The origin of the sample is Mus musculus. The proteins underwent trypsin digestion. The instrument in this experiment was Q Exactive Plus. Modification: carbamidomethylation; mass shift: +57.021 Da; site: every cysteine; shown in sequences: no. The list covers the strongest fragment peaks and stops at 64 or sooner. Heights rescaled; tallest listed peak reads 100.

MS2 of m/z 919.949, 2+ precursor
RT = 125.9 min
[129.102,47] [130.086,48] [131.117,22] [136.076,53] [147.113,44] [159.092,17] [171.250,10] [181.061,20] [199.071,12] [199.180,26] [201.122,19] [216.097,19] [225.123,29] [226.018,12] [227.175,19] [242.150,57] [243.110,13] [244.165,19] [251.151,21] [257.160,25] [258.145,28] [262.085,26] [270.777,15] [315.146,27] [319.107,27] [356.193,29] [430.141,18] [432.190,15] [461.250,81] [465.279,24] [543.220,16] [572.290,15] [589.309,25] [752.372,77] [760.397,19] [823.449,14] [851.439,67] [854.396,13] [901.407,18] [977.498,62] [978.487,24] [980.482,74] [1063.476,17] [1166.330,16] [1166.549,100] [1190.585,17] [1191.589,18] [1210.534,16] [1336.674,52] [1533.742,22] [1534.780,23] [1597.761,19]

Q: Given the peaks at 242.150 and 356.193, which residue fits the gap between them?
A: Gap of 114.043 observed, consistent with residue mass 114.043 for asparagine (N).

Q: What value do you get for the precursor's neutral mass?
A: M = (m/z − 1.00728) × 2 = 1837.883 Da.

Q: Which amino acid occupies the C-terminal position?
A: Lysine [K].

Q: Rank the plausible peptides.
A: IQNM[Oxidation]GLWEVYQWQK (99%)

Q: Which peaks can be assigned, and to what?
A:
129.102: y1-H2O
130.086: y1-NH3
136.076: Imm-Y
147.113: y1
159.092: Imm-W
225.123: b2-NH3
242.150: b2
243.110: internal-QN
257.160: y2-H2O
258.145: y2-NH3
262.085: internal-NM[Oxidation]
315.146: internal-QW
319.107: internal-NM[Oxidation]G
356.193: b3
432.190: internal-NM[Oxidation]GL
461.250: y3
543.220: b5-NH3
589.309: y4
752.372: y5
851.439: y6
854.396: y13-H2O++
980.482: y7
1336.674: y10
1533.742: y12-CH4SO

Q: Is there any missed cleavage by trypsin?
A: Count: 0.

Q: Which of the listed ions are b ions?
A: b2 and b3.

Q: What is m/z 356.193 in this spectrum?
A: mz=356.193; ion=b3; description=the first 3 residues (IQN), charge 1+

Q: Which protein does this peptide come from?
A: Protein mono-ADP-ribosyltransferase PARP12 (Parp12, Q8BZ20), residues 542 to 555.